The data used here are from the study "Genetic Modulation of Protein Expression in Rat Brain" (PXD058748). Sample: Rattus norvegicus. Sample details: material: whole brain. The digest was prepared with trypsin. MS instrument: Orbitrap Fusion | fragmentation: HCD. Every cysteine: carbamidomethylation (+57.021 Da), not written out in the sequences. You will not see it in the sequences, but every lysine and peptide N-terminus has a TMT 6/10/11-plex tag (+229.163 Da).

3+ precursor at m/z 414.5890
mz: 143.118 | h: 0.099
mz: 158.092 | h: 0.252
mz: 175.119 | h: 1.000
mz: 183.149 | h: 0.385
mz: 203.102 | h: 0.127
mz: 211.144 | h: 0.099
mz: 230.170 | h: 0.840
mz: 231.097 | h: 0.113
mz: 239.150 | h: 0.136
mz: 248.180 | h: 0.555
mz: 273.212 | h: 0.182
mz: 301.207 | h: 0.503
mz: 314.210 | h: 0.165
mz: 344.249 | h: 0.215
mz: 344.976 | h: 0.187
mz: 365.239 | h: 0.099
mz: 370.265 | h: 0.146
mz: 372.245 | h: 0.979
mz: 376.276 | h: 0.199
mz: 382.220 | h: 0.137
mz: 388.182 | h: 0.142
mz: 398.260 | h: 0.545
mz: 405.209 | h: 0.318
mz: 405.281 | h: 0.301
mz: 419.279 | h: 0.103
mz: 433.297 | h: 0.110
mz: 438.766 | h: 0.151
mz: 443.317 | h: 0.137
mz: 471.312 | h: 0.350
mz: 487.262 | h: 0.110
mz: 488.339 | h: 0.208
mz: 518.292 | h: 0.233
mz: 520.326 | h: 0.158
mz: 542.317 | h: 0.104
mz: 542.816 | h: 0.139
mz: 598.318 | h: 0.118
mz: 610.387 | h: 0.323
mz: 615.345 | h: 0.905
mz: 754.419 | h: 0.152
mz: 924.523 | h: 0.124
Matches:
1. AAVRPITER 0.99
PTMs: only the fixed ones | Mass error: -0.2 ppm | Backbone bonds with an ion: 7 of 8 | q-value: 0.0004 | Protein match: Fasciculation and elongation protein zeta-2 (Fez2, P97578) | Position in protein: 69-77 | Protein's organism: Rattus norvegicus | Neutral mass: 1240.745 Da | Order not fixed by the main ion series: T7-E8
Marked peaks: 158.092: y1-17, 175.119: y1, 183.149: internal PI-28, 203.102: internal TE-28, 211.144: internal PI, 230.170: whole tag, 231.097: internal TE, 273.212: a1, 301.207: b1, 314.210: b4^2, 344.249: a2, 372.245: b2, 388.182: y3-17, 405.209: y3, 419.279: b6^2, 443.317: a3, 471.312: b3, 518.292: y4, 598.318: y5-17, 610.387: b4-17, 615.345: y5, 754.419: y6-17, 924.523: y8-17